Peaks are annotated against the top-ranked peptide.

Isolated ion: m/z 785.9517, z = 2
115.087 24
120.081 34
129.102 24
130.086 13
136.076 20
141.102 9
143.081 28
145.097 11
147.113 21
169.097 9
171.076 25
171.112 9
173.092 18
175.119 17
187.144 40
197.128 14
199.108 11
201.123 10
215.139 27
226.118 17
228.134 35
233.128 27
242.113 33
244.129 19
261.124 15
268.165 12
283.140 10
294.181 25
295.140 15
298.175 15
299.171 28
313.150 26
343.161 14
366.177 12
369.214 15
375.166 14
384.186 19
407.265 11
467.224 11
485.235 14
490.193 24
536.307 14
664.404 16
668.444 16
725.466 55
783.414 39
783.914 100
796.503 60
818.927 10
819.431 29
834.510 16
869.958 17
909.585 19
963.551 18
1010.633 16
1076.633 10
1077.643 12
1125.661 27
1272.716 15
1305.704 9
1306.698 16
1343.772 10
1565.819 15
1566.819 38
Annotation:
- 175.119: y1
- 668.444: y6
- 725.466: y7
- 796.503: y8
- 909.585: y9
- 1010.633: y10
- 1125.661: y11
- 1343.772: y13
- 228.134: b2
- 299.171: b3
- 226.118: int AGP
- 120.081: F immonium
Proposed peptide: INAFDTLAGPAIVLR (0.99)
Modifications: none; Monoisotopic mass: 1569.8879 Da; Cleavages seen: 9 of 14; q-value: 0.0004; Measured neutral mass: 1569.889 Da
Probably mixed in: AATSATLTAPYNDLEAVKELFK/3 at m/z 785.08, with b2 143.081, y1 147.113, b3 244.129, y2 294.181, y3 407.265, y4 536.307, y5 664.404, y7 834.510, y8 963.551, y9 1076.633, y11 1305.704, y13 1565.819

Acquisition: The sample under study is from Phormidium sp. OSCR. Sample details: material: cell pellet; treatment: 13C-bicarbonate (2% 13C); setting: stirred photobioreactor, 16:8 h light:dark. Protease: trypsin. Measured on Q Exactive (HCD).